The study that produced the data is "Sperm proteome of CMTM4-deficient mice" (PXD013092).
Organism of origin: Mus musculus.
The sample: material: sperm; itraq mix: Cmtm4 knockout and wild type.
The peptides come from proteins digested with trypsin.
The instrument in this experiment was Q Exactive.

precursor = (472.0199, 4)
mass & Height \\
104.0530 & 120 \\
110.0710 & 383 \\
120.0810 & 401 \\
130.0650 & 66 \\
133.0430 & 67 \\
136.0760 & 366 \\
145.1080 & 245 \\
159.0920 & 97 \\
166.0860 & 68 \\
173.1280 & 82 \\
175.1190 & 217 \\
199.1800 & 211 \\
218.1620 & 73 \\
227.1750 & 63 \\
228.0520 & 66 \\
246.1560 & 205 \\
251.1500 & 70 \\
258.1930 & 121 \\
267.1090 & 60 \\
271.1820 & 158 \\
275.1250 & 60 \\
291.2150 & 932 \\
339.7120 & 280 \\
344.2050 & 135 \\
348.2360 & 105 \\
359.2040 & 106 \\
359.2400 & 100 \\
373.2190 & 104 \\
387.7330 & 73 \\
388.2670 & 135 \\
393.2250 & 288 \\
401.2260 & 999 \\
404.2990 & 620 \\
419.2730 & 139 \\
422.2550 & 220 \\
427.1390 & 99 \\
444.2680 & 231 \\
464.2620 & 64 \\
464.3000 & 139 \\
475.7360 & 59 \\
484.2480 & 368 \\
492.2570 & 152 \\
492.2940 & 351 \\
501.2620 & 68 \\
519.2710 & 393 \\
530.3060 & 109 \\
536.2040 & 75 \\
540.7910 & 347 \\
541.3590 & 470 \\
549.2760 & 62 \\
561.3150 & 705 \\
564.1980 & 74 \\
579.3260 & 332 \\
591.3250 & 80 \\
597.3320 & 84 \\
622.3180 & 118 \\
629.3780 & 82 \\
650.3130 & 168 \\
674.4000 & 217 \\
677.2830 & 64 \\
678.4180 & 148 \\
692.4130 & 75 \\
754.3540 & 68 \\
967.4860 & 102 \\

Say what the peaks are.
y1 291.2150; b4-H2O 561.3150; y2 404.2990; y3 541.3590; Imm-F 120.0810; Imm-H 110.0710; y6++ 484.2480; b3 492.2940; y7++ 540.7910; b4 579.3260; b2 393.2250; y4++ 339.7120; cleaved tag 145.1080; b5-H2O 674.4000; LL-CO internal 199.1800; b1 246.1560; y3++ 271.1820; y4 678.4180; a3 464.3000; y6 967.4860; C(+57.02)EH internal 427.1390; y8++ 597.3320; b5 692.4130; C(+57.02)EHH internal 564.1980; a1 218.1620; HL internal 251.1500; Imm-C(cam) 133.0430; LL internal 227.1750; EH internal 267.1090; HH internal 275.1250; y6-NH3++ 475.7360

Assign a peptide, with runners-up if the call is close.
(+144.10)-TFVSLLIC(+57.02)EHHLK(+144.10)
Est. probability: 99%

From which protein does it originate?
Antiviral innate immune response receptor RIG-I (Rigi, Q6Q899), residues 272 to 284.

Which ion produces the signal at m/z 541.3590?
Peak at m/z 541.3590, assigned y3: the last 3 residues (HLK), charge 1+.

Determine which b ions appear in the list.
b1, b2, b3, b4 and b5.